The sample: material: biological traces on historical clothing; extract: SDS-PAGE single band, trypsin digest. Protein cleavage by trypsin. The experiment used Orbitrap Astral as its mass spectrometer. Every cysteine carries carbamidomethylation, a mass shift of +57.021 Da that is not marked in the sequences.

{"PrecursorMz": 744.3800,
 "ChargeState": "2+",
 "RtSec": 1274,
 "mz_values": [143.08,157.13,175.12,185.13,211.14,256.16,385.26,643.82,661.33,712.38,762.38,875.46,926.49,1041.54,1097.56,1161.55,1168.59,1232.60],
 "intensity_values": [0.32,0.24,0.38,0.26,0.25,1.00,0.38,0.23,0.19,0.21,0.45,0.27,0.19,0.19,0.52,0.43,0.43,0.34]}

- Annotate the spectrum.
  y1 +R = 175.12 | y3 +PI = 385.26 | y5 +EM(ox) = 661.33 | y6 +T = 762.38 | y7 +L = 875.46 | y10 +GND = 1161.55 | y11 +A = 1232.60 | b2 +AA = 143.08 | b3 +L = 256.16 | y8-CH4SO = 926.49 | y10-CH4SO = 1097.56 | y11-CH4SO = 1168.59 | prec-CH4SO 2+ = 712.38 | internal-AL-CO = 157.13 | internal-AL = 185.13 | internal-PI = 211.14

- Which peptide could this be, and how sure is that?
  AALAGNDLTEM(ox)PIR (prob. 0.99)